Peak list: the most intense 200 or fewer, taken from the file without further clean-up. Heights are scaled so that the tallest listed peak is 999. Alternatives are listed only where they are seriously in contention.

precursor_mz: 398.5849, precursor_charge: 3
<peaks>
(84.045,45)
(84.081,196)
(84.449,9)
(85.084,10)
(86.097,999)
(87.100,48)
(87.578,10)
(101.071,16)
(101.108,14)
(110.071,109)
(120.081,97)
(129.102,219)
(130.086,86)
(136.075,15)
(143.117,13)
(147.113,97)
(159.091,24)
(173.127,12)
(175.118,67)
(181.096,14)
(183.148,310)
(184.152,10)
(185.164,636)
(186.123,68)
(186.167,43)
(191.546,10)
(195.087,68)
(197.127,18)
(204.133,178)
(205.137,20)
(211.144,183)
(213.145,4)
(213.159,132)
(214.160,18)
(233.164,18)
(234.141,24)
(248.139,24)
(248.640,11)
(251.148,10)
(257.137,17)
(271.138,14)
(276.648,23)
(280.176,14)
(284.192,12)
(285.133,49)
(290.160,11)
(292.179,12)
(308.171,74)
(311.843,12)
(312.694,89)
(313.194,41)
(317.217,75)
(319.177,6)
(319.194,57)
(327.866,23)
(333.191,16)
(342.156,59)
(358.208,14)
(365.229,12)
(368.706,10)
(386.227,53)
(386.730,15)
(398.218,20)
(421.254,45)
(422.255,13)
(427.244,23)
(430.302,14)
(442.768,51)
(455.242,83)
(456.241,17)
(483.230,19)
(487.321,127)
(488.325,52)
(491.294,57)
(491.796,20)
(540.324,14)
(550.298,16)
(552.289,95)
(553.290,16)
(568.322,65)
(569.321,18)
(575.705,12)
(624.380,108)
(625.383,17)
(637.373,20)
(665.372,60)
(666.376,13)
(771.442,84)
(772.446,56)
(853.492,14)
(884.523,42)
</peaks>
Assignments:
147.11  y1 +K
204.13  y2 +G
317.22  y3 +I
430.30  y4 +I
487.32  y5 +G
624.38  y6 +H
312.69  y6++
771.44  y7 +F
386.23  y7++
884.52  y8 +L
442.77  y8++
491.29  y9++ +P
327.87  y9+++
213.16  b2 +LV
129.10  y1-H2O
130.09  y1-NH3
186.12  y2-H2O
185.16  a2
183.15  int(PL-CO)
195.09  int(HG)
197.13  int(VP)
211.14  int(PL)
257.14  int(FH-CO)
285.13  int(FH)
308.17  int(HGI)
342.16  int(FHG)
358.21  int(PLF)
398.22  int(LFH)
421.25  int(HGII)
552.29  int(PLFHG)
665.37  int(PLFHGI)
84.08  K-NH3 immonium
86.10  L/I immonium
101.11  K immonium
110.07  H immonium
120.08  F immonium
85.08  K-NH3 immonium isotope
87.10  L/I immonium isotope
184.15  int(PL-CO) isotope
186.17  a2 isotope
205.14  y2 isotope
214.16  b2 isotope
313.19  y6++ isotope
386.73  y7++ isotope
422.26  int(HGII) isotope
488.33  y5 isotope
491.80  y9++ isotope
553.29  int(PLFHG) isotope
625.38  y6 isotope
666.38  int(PLFHGI) isotope
772.45  y7 isotope
Ranking:
- LVPLFHGIIGK 99%
Modifications: none
Theoretical neutral mass: 1192.7332 Da
Mass error: -0.3 ppm
Protein: Phytanoyl-CoA dioxygenase family protein (PHATRDRAFT_37164, B7G2B1)
Protein positions: 102-112
Protein's organism: Phaeodactylum tricornutum

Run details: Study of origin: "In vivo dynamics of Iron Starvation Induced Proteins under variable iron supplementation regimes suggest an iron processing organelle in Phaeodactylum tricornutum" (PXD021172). The specimen is from Phaeodactylum tricornutum. Proteins were digested with trypsin. Note that the instrument was Q Exactive Plus.